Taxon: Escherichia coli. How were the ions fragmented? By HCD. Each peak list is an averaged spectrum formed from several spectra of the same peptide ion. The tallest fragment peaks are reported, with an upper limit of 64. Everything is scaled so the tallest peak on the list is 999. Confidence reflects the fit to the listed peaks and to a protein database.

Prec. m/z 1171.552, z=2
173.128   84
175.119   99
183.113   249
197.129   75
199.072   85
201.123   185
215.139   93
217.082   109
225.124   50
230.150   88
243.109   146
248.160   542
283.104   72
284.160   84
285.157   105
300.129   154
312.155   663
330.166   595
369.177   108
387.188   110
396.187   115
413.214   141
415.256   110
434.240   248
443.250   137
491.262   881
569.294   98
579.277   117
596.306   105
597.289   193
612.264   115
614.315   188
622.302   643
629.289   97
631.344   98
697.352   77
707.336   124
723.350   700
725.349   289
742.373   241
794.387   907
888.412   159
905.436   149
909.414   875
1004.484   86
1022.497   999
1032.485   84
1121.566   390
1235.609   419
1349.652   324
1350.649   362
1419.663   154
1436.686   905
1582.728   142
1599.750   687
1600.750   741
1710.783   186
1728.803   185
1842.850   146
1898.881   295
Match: LSELGNQYSN(deam)NVLDATMGWTK
Probability correct: 85%
Lower-ranked matches: LSELGNQYSNN(deam)VLDATMGWTK, 10%
Mods: deamidation on N10 | Chemical formula: C101H156N26O36S | Share of listed intensity explained: 70% | From protein: Oligopeptidase A (prlC, P27298) | Residues: 159-179 | Stretches of unproven order: L1-S2, G5-N6, S9-N10, T20-K21
Annotation, assuming the first:
- 173.128: a2
- 183.113: b2-H2O
- 199.072: internal-SE-H2O
- 201.123: b2
- 217.082: internal-SE
- 230.150: y2-H2O
- 243.109: internal-NQ
- 248.160: y2
- 285.157: internal-LGN
- 300.129: internal-GNQ
- 312.155: b3-H2O
- 330.166: b3
- 387.188: internal-SELG
- 413.214: internal-LGNQ
- 415.256: a4
- 434.240: y3
- 443.250: b4
- 491.262: y4
- 596.306: b6-H2O
- 597.289: b6-NH3
- 614.315: b6
- 622.302: y5
- 723.350: y6
- 725.349: b7-NH3
- 742.373: b7
- 794.387: y7
- 888.412: b8-NH3
- 905.436: b8
- 909.414: y8
- 1004.484: y9-H2O
- 1022.497: y9
- 1121.566: y10
- 1235.609: y11
- 1419.663: y13-H2O
- 1582.728: y14-H2O
- 1710.783: y15-H2O
- 1728.803: y15